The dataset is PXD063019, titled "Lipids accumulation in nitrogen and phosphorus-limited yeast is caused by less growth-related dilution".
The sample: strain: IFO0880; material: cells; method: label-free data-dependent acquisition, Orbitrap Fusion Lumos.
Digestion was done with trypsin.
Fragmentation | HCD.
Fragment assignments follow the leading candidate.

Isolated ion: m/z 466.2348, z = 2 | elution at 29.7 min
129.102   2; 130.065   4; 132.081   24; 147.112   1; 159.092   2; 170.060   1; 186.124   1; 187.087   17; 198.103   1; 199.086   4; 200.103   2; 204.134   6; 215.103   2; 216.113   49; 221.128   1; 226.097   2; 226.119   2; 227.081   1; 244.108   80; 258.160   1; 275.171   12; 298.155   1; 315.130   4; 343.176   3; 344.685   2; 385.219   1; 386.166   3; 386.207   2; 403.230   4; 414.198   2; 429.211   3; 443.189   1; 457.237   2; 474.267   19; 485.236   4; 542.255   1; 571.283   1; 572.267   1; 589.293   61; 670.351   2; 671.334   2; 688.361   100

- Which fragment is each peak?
  y1 +K: 147.112
y2 +G: 204.134
y3 +A: 275.171
y4 +Q: 403.230
y5 +A: 474.267
y6 +D: 589.293
y7 +V: 688.361
y7^2: 344.685
b2 +GW: 244.108
b3 +V: 343.176
y1-H2O: 129.102
y2-H2O: 186.124
y4-H2O: 385.219
y4-NH3: 386.207
y6-H2O: 571.283
y6-NH3: 572.267
y7-H2O: 670.351
y7-NH3: 671.334
y8-NH3^2: 429.211
b2-H2O: 226.097
a2: 216.113
int(AQ): 200.103
int(VD): 215.103
int(DAQ): 315.130
int(DAQA): 386.166
int(VDAQ): 414.198
Imm-W: 159.092

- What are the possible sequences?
  GWVDAQAGK
Posterior probability: 0.99
Other candidates: none in contention